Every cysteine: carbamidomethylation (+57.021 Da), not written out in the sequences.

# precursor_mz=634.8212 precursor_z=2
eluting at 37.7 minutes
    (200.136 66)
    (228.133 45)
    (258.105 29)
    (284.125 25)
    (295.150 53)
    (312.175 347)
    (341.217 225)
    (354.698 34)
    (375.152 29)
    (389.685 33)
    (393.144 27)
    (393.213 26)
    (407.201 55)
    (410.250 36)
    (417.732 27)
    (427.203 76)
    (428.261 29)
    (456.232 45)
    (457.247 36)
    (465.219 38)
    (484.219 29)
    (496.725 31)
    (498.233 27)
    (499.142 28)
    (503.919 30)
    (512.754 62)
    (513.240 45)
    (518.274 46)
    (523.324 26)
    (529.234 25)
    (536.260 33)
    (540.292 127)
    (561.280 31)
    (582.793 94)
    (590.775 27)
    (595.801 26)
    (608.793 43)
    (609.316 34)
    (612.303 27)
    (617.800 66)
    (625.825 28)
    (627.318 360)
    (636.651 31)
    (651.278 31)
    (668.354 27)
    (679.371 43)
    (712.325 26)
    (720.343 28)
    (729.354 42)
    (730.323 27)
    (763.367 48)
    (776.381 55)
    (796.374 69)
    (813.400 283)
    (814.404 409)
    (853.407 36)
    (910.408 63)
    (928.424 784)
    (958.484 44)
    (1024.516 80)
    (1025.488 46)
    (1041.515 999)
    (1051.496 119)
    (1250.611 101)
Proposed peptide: NILDWSLDHR
Probability: 50%
Other candidates: NLLDWSLDHR (50%)
Measured neutral mass: 1267.628 Da
Fragment annotation for the leading candidate:
200.136 a2
228.133 b2
295.150 y2-17
312.175 y2
341.217 b3
407.201 y6^2
427.203 y3
540.292 y4
609.316 y5-18
625.825 precursor-18^2
627.318 y5
712.325 b6-17
729.354 b6
796.374 y6-17
813.400 y6
910.408 y7-18
928.424 y7
1041.515 y8

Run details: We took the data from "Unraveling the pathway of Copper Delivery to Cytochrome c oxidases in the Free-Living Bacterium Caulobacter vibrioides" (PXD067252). The sample is from Caulobacter vibrioides NA1000. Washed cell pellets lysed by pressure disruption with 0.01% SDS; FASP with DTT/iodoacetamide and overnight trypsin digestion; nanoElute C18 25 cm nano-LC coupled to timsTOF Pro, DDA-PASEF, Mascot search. Conditions of this sample: strain: NA1000; material: whole cells. Peptides were generated by digestion with trypsin. MS/MS acquired on timsTOF Pro.